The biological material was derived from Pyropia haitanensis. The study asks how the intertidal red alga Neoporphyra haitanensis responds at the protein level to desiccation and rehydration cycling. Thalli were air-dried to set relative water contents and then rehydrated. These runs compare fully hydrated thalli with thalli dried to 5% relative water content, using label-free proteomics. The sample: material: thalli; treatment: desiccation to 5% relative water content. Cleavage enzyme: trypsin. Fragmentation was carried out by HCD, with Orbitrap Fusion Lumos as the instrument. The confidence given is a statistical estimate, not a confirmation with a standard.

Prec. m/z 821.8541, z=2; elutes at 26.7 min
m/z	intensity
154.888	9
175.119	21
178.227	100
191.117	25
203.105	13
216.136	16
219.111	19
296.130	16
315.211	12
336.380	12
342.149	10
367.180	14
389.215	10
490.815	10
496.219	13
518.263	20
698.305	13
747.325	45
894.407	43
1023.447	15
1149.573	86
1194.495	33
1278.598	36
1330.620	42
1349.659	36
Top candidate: AFTEGNEFGGDEVDR
Probability: 0.99
Modified residues: none
Molecular formula: C69H99N19O28
Monoisotopic mass: 1641.6907 Da
Bond coverage: 8 of 14
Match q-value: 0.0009
Source protein: Uncharacterized protein (I4F81_001327, A0ACC3BMM1)
Location: 175-189
Measured neutral mass: 1641.694 Da
Stretches of unproven order: A1-F2, T3-E4, G5-N6, G9-D11, V13-D14
Marked peaks:
175.119	y1+
191.117	a2+
219.111	b2+
389.215	y3+
518.263	y4+
747.325	y7+
894.407	y8+
1023.447	y9+
1194.495	y11+